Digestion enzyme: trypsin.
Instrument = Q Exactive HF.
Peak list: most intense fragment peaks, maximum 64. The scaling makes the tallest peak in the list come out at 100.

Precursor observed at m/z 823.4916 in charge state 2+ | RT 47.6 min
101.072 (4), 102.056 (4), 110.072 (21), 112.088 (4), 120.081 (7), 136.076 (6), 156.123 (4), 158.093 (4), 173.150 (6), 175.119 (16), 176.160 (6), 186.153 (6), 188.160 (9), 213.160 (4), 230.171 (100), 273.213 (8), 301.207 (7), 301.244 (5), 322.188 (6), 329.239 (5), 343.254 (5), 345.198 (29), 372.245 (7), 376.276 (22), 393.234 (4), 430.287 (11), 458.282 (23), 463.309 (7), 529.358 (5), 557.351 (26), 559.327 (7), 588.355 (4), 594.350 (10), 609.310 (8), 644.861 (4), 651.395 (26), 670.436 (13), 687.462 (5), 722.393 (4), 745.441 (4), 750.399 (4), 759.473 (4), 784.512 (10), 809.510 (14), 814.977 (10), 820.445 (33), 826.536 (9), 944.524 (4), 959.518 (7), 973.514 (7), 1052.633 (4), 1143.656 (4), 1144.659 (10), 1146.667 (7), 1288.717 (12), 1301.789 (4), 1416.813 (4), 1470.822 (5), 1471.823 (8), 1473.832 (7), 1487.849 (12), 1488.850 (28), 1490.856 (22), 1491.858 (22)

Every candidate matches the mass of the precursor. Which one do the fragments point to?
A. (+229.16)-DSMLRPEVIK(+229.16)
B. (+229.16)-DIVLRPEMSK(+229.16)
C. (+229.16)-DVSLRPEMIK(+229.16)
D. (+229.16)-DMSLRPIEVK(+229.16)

B - (+229.16)-DIVLRPEMSK(+229.16).

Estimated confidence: near certain, 99%
Annotated peaks:
102.056  imm(E)
112.088  imm(R-NH3)
230.171  whole tag
345.198  b1
376.276  y1
430.287  a2
458.282  b2
463.309  y2
529.358  a3
557.351  b3
594.350  y3
651.395  y9^2
670.436  b4
809.510  b5-NH3
814.977  precursor-NH3^2
820.445  y5
826.536  b5
959.518  y6-NH3
1052.633  b7
1301.789  y9